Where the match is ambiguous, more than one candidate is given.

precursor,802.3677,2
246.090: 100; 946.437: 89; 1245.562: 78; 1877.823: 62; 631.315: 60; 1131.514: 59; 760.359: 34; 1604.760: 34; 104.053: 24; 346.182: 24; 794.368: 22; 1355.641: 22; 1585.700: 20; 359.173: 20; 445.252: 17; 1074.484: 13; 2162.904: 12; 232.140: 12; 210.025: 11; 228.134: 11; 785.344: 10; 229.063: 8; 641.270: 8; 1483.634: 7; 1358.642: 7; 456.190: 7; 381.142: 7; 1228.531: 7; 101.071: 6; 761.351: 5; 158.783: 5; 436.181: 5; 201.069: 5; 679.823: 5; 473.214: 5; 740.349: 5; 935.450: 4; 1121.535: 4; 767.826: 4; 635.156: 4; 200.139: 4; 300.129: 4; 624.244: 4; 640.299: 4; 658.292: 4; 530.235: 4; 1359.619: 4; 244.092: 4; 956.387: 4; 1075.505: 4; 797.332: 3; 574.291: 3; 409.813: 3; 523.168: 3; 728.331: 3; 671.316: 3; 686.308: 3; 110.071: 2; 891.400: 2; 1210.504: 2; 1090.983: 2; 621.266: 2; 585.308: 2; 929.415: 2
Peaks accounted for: 232.140 (y2 +GR), 346.182 (y3 +N), 445.252 (y4 +V), 574.291 (y5 +E), 631.315 (y6 +G), 760.359 (y7 +E), 946.437 (y8 +W), 1074.484 (y9 +Q), 1131.514 (y10 +G), 1245.562 (y11 +N), 1358.642 (y12 +I), 679.823 (y12^2), 246.090 (b2 +MN), 359.173 (b3 +I), 473.214 (b4 +N), 530.235 (b5 +G), 658.292 (b6 +Q), 929.415 (y8-NH3), 1228.531 (y11-NH3), 671.316 (y12-NH3^2), 728.331 (y13-NH3^2), 229.063 (b2-NH3), 456.190 (b4-NH3), 641.270 (b6-NH3), 956.387 (b8-NH3), 200.139 (internal-NI-CO), 228.134 (internal-NI), 300.129 (internal-NGQ), 101.071 (Imm-Q), 104.053 (Imm-M)
Peptide call: MNINGQWEGEVNGR - almost certain
Modified residues: none
Molecular formula: C66H102N22O23S
Theoretical neutral mass: 1602.7209 Da
Bond coverage: 11 of 13
Protein: Crk-like protein (CRKL, P46109)
Observed mass: 1602.721 Da
Stretches of unproven order: M1-N2, G13-R14

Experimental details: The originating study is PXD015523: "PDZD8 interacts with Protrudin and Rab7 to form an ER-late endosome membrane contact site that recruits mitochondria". Organism of origin: Homo sapiens. Conditions of this sample: strain: HCT116; material: cells; treatment: DSP crosslinking; extract: immunoprecipitation, on-bead tryptic digest. Protease: trypsin. Tandem mass spectra were obtained on Q Exactive Plus. Charge deconvolution was applied to those fragments whose charge was readable.